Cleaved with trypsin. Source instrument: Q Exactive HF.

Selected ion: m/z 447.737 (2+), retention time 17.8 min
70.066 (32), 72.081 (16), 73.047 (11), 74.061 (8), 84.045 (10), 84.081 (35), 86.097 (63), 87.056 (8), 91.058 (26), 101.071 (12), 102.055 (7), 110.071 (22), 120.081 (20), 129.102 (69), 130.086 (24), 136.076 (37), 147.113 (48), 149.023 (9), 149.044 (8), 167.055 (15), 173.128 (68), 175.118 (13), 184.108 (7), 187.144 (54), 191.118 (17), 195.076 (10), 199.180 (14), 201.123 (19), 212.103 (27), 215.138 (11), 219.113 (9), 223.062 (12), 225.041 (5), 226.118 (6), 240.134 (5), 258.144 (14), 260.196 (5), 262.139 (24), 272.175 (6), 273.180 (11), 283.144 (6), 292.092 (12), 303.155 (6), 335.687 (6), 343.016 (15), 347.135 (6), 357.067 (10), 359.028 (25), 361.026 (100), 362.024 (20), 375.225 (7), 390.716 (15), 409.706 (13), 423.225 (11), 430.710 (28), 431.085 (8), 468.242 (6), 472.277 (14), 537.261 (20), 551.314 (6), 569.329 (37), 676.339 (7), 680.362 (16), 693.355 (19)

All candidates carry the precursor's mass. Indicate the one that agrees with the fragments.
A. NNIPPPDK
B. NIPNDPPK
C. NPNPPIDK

Answer: C
For the b and y ions, the match counts are 3 for A, 2 for B and 7 for C.

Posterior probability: 0.99
Ions assigned: 129.102 = y1-H2O+, 86.097 = Imm-L/I, 147.113 = y1+, 569.329 = y5+, 84.081 = Imm-K-NH3, 70.066 = Imm-P, 212.103 = b2+, 130.086 = y1-NH3+, 262.139 = y2+, 390.716 = y7++, 472.277 = y4+, 423.225 = int(PPID), 195.076 = b2-NH3+, 87.056 = a1+, 375.225 = y3+, 184.108 = a2+, 551.314 = y5-H2O+